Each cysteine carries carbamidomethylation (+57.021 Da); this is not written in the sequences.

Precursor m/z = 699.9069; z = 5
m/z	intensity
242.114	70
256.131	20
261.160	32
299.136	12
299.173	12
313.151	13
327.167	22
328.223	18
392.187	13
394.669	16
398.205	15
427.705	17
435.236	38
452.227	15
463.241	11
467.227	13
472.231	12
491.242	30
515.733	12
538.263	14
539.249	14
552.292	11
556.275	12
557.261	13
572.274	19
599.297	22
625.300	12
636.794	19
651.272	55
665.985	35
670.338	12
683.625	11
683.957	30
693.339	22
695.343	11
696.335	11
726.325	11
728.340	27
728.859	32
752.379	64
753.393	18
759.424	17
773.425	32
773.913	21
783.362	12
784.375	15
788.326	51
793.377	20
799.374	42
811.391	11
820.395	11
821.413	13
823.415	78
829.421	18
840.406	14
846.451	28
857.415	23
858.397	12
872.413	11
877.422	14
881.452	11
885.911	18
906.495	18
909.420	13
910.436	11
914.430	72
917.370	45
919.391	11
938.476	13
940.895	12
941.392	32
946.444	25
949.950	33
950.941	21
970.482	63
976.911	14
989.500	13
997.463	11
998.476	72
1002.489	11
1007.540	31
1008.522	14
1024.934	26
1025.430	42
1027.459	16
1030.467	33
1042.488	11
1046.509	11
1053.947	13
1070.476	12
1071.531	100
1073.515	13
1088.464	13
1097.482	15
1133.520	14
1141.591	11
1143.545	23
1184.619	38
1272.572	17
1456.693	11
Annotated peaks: none
Best candidate: unidentified

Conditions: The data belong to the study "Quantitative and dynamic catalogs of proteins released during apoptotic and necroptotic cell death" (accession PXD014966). The sample was sourced from Homo sapiens. Sample conditions: time: 3 h; method: label-free. Proteins were proteolysed with trypsin. For these spectra the fragmentation method was HCD.